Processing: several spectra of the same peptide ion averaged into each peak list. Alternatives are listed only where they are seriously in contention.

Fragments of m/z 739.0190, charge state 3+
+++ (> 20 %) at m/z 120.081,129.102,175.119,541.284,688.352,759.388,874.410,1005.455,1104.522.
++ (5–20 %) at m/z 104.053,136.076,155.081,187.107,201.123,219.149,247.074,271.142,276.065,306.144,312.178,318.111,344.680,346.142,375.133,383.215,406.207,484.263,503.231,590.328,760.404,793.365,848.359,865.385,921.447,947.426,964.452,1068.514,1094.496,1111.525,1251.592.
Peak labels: 175.119 y1 | 312.178 y2 | 383.215 y3 | 484.263 y4 | 541.284 y5 | 271.142 y5^2 | 688.352 y6 | 344.680 y6^2 | 759.388 y7 | 874.410 y8 | 1005.455 y9 | 503.231 y9^2 | 1104.522 y10 | 1251.592 y11 | 406.207 b3 | 590.328 b5 | 865.385 b7 | 964.452 b8 | 1111.525 b9 | 848.359 b7-NH3 | 947.426 b8-NH3 | 1094.496 b9-NH3 | 247.074 internal MD | 276.065 internal C(cam)D | 306.144 internal FGT | 318.111 internal MDA | 346.142 internal VMD | 375.133 internal C(cam)DV | 104.053 immonium M | 120.081 immonium F | 136.076 immonium Y | 760.404 y7 iso1
Best hit: KY(carb)AALC(cam)DVFVMDAFGTAHR
Conf.: high
Close rivals: none
Chemical formula: C98H147N27O28S2
Monoisotopic mass: 2214.0350 Da
Matched intensity: 88%
Backbone bonds with an ion: 14 of 18
Protein match: Phosphoglycerate kinase (pgk, P0A799)
Organism: Escherichia coli
Residues the ladder does not order: K1-A3, A4-L5, C6-D7

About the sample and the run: Sample source (organism): Escherichia coli. The spectra were recorded with HCD fragmentation.